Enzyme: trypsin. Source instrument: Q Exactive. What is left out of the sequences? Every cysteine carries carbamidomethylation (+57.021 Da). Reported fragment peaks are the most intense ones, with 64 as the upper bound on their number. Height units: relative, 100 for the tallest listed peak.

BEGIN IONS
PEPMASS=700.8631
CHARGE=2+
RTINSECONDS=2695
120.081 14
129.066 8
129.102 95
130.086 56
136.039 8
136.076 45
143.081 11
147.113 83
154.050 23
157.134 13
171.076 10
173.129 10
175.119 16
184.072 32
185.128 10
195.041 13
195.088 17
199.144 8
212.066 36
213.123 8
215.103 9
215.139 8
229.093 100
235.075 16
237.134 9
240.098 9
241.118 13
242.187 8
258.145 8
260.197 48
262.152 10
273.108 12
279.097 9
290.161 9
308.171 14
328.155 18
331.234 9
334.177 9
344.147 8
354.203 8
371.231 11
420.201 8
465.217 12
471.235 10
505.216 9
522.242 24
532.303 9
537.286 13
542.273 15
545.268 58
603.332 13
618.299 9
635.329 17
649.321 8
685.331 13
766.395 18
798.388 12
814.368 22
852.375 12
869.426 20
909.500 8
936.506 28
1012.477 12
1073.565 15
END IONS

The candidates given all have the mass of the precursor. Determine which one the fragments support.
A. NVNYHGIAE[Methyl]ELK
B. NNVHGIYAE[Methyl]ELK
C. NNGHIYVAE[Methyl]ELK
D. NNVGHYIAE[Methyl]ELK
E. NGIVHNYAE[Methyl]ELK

B, that is, NNVHGIYAE[Methyl]ELK. b and y ions matched in the spectrum: 10 for A, 16 for B, 8 for C, 12 for D and 9 for E.

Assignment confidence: 85%
Fragment annotation:
y1-H2O: 129.102
y1-NH3: 130.086
imm Y: 136.076
y1: 147.113
internal-HG: 195.088
b2-NH3: 212.066
internal-AE[Methyl]: 215.103
b2: 229.093
internal-VH: 237.134
y2-H2O: 242.187
y2: 260.197
internal-E[Methyl]E: 273.108
internal-HGI: 308.171
b3: 328.155
internal-GIY: 334.177
internal-AE[Methyl]E: 344.147
y3-H2O: 371.231
b4: 465.217
internal-HGIY: 471.235
b5-NH3: 505.216
b5: 522.242
y4: 532.303
y9++: 537.286
y5: 603.332
b6-NH3: 618.299
b6: 635.329
y6: 766.395
b7: 798.388
b8: 869.426
y8: 936.506
b9: 1012.477
y9: 1073.565